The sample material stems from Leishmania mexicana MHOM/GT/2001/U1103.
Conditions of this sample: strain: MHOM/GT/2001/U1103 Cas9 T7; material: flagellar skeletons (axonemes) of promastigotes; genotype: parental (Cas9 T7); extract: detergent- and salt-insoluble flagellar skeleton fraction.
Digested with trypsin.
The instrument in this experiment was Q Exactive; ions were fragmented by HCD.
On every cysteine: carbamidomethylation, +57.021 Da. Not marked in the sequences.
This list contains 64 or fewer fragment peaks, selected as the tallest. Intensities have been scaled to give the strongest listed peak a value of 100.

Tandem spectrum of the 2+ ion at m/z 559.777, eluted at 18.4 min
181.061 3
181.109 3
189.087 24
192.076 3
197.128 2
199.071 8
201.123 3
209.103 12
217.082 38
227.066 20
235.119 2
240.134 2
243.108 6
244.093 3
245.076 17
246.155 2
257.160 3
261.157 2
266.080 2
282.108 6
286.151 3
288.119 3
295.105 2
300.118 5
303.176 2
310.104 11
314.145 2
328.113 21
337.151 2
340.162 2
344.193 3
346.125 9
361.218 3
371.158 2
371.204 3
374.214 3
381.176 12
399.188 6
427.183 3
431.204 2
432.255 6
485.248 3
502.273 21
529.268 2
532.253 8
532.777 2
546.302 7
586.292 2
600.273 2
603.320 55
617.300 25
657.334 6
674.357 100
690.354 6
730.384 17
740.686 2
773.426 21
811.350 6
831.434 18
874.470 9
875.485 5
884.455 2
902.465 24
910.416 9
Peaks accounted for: y3+ = 361.218, y4+ = 432.255, y5+ = 546.302, y6+ = 603.320, y7+ = 674.357, y8+ = 773.426, y9+ = 874.470, b2+ = 245.076, b3+ = 346.125, y2-NH3+ = 257.160, y3-NH3+ = 344.193, y5-NH3+ = 529.268, y6-NH3+ = 586.292, y7-NH3+ = 657.334, b2-H2O+ = 227.066, b3-H2O+ = 328.113, b4-H2O+ = 427.183, a2+ = 217.082, int. TV = 201.123, int. AGN = 243.108, int. AGNA = 314.145
Plausible peptides:
1. EDTVAGNASVR [confident]
Modified residues: none
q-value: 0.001
Residues the ladder does not order: E1-D2, S9-R11
Probable second peptide in the scan: SEATLDQAQR (2+), giving b3+ = 288.119, y2+ = 303.176, y3+ = 374.214, y4+ = 502.273, y5+ = 617.300, y6+ = 730.384, y7+ = 831.434, y8+ = 902.465